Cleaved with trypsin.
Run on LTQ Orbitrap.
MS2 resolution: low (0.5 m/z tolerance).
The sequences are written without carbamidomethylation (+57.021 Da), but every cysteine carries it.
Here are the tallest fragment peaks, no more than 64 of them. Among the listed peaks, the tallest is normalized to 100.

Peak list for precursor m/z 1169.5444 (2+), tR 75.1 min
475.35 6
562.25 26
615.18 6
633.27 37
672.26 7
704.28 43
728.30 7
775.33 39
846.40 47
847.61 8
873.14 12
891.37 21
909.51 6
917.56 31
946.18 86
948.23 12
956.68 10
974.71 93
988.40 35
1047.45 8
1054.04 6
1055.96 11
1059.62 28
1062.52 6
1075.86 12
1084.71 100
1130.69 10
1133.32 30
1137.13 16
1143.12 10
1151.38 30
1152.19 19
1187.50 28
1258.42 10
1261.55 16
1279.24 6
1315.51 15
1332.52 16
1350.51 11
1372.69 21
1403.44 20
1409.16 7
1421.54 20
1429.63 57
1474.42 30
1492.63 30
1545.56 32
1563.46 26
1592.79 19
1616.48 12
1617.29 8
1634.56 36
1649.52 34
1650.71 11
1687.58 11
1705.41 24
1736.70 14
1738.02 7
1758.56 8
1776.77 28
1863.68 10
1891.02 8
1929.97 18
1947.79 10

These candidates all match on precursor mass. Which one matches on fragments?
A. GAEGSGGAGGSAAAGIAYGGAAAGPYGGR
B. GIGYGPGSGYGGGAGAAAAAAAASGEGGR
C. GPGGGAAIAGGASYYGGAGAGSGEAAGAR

GIGYGPGSGYGGGAGAAAAAAAASGEGGR, candidate B.

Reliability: very strong, 99%
Ions assigned:
ion	m/z
y5	475.35
y6	562.25
y7-H2O	615.18
y7	633.27
b8-NH3	672.26
y8	704.28
b9-H2O	728.30
y9	775.33
y10	846.40
b10-H2O	891.37
b10	909.51
y11	917.56
y24(2+)	946.18
b11-H2O	948.23
y25(2+)	974.71
y12	988.40
y26(2+)	1055.96
y13	1059.62
b13-H2O	1062.52
y27(2+)	1084.71
y14	1130.69
b14	1151.38
b14 isotope	1152.19
y15	1187.50
y16	1258.42
b16-H2O	1261.55
y17	1315.51
b17-H2O	1332.52
b17	1350.51
y18	1372.69
b18	1421.54
y19	1429.63
b19	1492.63
y20	1592.79
y21	1649.52
y21 isotope	1650.71
y22	1736.70
b23	1776.77
b24	1863.68
y25	1947.79